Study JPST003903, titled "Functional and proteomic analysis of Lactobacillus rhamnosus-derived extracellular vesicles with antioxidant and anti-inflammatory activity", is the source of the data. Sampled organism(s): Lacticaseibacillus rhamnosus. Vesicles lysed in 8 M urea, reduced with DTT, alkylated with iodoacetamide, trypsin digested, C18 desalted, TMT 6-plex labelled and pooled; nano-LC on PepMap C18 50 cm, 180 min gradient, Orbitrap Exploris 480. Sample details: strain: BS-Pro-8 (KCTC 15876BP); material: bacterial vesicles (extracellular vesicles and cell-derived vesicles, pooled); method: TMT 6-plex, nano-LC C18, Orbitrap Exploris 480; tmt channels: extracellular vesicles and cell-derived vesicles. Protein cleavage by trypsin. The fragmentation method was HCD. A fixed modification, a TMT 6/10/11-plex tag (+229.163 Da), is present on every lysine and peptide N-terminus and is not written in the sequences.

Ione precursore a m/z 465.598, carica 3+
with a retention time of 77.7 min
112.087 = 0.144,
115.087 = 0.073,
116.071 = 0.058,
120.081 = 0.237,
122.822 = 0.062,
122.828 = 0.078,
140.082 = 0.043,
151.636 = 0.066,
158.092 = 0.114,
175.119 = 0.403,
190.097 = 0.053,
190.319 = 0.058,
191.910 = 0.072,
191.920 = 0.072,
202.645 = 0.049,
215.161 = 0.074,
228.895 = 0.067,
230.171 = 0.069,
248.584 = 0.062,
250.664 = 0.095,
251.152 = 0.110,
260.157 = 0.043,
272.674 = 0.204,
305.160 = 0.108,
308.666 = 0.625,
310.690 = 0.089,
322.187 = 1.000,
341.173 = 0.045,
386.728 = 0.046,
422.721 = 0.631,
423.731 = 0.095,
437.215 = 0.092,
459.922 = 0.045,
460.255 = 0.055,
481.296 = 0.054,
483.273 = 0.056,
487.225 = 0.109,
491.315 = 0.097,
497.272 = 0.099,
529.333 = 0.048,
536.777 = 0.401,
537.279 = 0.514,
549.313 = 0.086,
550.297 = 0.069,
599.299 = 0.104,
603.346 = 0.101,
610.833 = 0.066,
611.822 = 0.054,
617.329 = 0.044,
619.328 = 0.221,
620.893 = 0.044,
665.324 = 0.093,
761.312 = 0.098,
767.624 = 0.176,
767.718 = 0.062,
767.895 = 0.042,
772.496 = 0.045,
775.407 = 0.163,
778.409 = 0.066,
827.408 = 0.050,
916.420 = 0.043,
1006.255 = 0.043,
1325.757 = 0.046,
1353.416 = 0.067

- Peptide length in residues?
  Length: 9 residues.

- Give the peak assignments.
  y1 = 175.119, y4 = 549.313, y6 = 775.407, b3++ = 310.690, b5++ = 423.731, b6++ = 497.272, b8++ = 610.833, y1-NH3 = 158.092, b3-NH3 = 603.346, precursor-NH3+++ = 459.922, imm. R-NH3 = 112.087, imm. F = 120.081, whole tag = 230.171, precursor-NH3+++ iso1 = 460.255

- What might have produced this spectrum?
  1) SFRPEFLNR [confident]